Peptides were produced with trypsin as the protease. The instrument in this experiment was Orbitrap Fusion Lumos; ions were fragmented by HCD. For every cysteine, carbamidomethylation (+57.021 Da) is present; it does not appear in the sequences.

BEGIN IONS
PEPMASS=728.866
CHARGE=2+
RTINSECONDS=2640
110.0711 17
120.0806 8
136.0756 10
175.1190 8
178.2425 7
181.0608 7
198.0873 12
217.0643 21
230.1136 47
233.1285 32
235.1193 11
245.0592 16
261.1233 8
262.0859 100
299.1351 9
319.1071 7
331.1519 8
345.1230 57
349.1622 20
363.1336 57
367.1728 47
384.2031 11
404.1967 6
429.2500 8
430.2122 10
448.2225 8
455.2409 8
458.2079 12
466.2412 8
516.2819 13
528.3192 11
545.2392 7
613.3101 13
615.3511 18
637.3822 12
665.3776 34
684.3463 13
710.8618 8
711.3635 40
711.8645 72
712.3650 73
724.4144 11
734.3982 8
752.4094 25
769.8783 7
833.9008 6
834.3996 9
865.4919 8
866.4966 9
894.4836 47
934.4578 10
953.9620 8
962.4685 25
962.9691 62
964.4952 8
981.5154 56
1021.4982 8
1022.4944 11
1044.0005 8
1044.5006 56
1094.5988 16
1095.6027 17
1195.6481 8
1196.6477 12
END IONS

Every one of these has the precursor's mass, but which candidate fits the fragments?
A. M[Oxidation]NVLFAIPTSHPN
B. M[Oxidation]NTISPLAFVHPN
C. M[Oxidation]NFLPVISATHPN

M[Oxidation]NTISPLAFVHPN, listed as B. Matched b and y fragment ions: 4 for A, 11 for B and 4 for C.

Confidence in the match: near certain
What each peak is: 110.0711: imm. H, 120.0806: imm. F, 198.0873: b2-CH4SO, 230.1136: y2, 235.1193: int HP, 245.0592: b2-NH3, 262.0859: b2, 299.1351: b3-CH4SO, 345.1230: b3-H2O, 349.1622: y3-H2O, 363.1336: b3, 367.1728: y3, 384.2031: int FVH, 429.2500: int PLAF, 455.2409: int AFVH, 458.2079: b4-H2O, 466.2412: y4, 528.3192: int PLAFV, 545.2392: b5-H2O, 613.3101: y5, 665.3776: int PLAFVH, 684.3463: y6, 894.4836: y8, 964.4952: y9-NH3, 981.5154: y9, 1094.5988: y10, 1095.6027: y10 isotope, 1195.6481: y11